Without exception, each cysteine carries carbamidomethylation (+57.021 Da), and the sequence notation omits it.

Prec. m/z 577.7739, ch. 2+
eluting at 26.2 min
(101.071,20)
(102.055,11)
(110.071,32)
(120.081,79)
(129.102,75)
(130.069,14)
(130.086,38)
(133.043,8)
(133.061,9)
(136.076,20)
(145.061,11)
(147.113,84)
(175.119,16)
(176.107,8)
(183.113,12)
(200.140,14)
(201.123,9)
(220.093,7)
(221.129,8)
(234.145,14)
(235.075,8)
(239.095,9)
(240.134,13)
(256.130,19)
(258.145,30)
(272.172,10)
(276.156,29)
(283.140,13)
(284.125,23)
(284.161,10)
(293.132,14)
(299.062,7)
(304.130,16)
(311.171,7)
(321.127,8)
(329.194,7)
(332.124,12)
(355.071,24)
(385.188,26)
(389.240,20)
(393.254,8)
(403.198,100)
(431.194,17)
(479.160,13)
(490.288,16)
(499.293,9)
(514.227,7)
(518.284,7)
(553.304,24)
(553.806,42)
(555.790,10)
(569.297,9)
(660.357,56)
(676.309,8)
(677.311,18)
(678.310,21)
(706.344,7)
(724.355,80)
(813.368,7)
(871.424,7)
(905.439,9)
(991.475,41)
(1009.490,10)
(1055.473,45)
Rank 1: VN(-17.03)SFM(+15.99)STLEK 70%
Measured neutral mass: 1153.533 Da
Labelled peaks:
- 102.055: E immonium
- 120.081: F immonium
- 129.102: y1-H2O
- 130.086: y1-NH3
- 147.113: y1
- 256.130: a3
- 258.145: y2-H2O
- 276.156: y2
- 284.125: b3
- 332.124: internal-N(-17.03)SF
- 389.240: y3
- 403.198: a4
- 431.194: b4
- 479.160: internal-N(-17.03)SFM(+15.99)
- 490.288: y4
- 514.227: b5-CH4SO
- 660.357: y6-CH4SO
- 706.344: y6-H2O
- 724.355: y6
- 871.424: y7
- 991.475: y9-CH4SO
- 1055.473: y9

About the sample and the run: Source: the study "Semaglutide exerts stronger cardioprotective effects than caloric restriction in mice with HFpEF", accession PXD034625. The sample under study is from Mus musculus. The proteins were cleaved with trypsin. For these spectra the fragmentation method was HCD.